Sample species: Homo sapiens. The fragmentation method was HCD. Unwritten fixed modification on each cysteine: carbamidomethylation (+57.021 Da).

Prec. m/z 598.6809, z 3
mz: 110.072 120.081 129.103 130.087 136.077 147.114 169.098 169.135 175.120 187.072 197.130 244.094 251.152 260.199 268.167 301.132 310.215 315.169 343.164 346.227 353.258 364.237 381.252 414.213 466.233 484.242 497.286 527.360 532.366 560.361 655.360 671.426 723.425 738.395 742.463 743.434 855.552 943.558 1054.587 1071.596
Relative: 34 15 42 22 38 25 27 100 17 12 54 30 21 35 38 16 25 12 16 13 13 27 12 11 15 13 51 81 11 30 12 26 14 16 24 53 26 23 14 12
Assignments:
  110.072 imm H
  129.103 y1-H2O
  130.087 y1-NH3
  136.077 imm Y
  147.114 y1
  169.098 internal-PA
  169.135 a2
  197.130 b2
  251.152 internal-LH
  260.199 y2
  268.167 internal-PAV
  301.132 internal-HY
  310.215 b3
  364.237 internal-LLH
  381.252 internal-PAVI
  527.360 y5
  532.366 a5
  560.361 b5
  723.425 b6
  743.434 y7
  943.558 y9
  1054.587 y10-NH3
Call: PVLLHYQTVSEPAVIK 99%
Calculated monoisotopic mass: 1793.0087 Da
Error: +6.8 ppm
Matched intensity: 69%
Backbone bonds with an ion: 9 of 15
Protein: HBS1-like protein (HBS1L, Q9Y450)
Organism: Homo sapiens
Neutral mass: 1793.021 Da
Order not fixed by the main ion series: P1-V2, L4-H5, T8-V9, S10-E11, P12-V14